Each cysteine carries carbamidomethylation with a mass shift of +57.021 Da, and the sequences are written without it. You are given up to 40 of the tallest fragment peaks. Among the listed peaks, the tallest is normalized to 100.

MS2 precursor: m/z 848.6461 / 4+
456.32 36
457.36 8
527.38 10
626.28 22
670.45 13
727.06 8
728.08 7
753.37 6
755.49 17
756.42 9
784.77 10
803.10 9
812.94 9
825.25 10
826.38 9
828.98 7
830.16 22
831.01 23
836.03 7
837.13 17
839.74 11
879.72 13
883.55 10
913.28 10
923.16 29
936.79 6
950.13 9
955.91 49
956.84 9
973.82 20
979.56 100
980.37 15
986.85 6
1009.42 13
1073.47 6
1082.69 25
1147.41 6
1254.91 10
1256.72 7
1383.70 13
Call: EPLEHASNEEAEESKPGAEEEDTGAEVAPIVK (90%)
Explained intensity: 53%; Cleavages seen: 6 of 31; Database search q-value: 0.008; Taxon: Ceratopteris richardii; Observed mass: 3390.555 Da; Order taken from the database: E1-E21, D22-T23, G24-A25, P29-K32
Fragment annotation:
mz,ion
456.32,y4
527.38,y5
755.49,y7
883.55,y9
1147.41,b21^2
1254.91,b23^2
837.13,b23^3
1383.70,b26^2
955.91,b27^3
979.56,b28^3
1073.47,b20-H2O^2
1009.42,b19-NH3^2 or b19-H2O^2
1082.69,b20^2 or b31^3
457.36,y4 iso1
756.42,y7 iso1

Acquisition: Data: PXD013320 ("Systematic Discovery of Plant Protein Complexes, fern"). This sample is of Ceratopteris richardii origin. Sample conditions: run type: fraction series; material: frond extract; extract: native extract, size exclusion chromatography. Cleavage enzyme: trypsin. Analysis was carried out on Orbitrap Fusion. The fragment scans are low resolution (about ±0.5 m/z).